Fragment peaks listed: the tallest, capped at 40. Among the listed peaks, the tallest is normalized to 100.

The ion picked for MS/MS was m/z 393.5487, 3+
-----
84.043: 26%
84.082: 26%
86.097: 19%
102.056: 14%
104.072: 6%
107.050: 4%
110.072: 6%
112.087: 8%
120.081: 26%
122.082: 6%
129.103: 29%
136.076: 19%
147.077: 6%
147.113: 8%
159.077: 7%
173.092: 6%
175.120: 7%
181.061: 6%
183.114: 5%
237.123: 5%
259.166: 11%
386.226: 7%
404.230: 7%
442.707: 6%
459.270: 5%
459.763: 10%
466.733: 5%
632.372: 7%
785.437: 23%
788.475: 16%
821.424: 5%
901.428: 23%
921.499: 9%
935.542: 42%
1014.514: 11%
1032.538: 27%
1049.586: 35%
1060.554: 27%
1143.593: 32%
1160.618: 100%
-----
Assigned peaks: y1 at 147.113; y5 at 632.372; y6 at 788.475; y7 at 935.542; y8 at 1049.586; y1-H2O at 129.103; y6-NH3++ at 386.226; y7-H2O++ at 459.270; y7-NH3++ at 459.763; b7-H2O at 901.428; b8-H2O at 1014.514; a1 at 102.056; E-H2O immonium at 84.043; K-NH3 immonium at 84.082; L/I immonium at 86.097; R-NH3 immonium at 112.087; F immonium at 120.081
Candidate sequences:
1. ENFRSERLK [almost certain]
Modified residues: none; Elemental formula: C50H83N17O16; Calculated monoisotopic mass: 1177.6204 Da; Mass error: +3.3 ppm; Share of listed intensity explained: 48%; Bond coverage: 5 of 8; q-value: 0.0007

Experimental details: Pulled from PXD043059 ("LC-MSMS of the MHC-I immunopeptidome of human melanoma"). The biological material was derived from Homo sapiens. Recorded for this sample: extract: MHC class I immunoprecipitated peptides. Note that the peptides were measured with no protease digestion. For these measurements the instrument was orbitrap.